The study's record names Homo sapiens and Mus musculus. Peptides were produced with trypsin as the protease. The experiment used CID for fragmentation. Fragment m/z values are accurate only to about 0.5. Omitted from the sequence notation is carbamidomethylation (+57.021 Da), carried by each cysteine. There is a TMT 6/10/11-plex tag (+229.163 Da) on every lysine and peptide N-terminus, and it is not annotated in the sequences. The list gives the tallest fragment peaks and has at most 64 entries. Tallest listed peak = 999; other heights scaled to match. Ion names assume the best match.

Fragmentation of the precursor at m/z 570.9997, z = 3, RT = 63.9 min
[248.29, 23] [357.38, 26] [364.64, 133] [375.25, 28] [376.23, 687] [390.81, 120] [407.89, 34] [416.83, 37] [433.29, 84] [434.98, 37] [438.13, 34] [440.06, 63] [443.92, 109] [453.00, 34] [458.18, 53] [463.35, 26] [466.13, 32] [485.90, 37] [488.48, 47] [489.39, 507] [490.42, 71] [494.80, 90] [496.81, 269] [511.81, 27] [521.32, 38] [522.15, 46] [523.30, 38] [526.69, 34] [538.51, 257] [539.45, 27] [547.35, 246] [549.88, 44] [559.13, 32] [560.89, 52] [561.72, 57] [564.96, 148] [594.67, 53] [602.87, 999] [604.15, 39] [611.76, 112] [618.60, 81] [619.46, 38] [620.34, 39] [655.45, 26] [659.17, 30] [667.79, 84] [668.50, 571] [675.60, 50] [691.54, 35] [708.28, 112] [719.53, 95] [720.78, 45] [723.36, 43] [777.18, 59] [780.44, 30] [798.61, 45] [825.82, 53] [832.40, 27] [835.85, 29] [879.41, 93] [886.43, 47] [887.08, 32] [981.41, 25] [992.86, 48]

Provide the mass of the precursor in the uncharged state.
1709.977 Da, from (m/z − 1.00728) × 3.

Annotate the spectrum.
376.23 = y1 +K; 489.39 = y2 +I; 618.60 = y3 +E; 719.53 = y4 +T; 416.83 = y5^2+ +L; 521.32 = b2 +YQ; 780.44 = b4 +CV; 390.81 = b4^2+; 879.41 = b5 +V; 496.81 = b6^2+ +L; 547.35 = b7^2+ +T; 611.76 = b8^2+ +E; 668.50 = b9^2+ +I; 538.51 = b7-18^2+; 602.87 = b8-18^2+; 490.42 = y2 13C; 619.46 = y3 13C

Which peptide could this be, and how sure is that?
YQCVVLTEIK, probability 99%

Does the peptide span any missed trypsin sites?
There are none.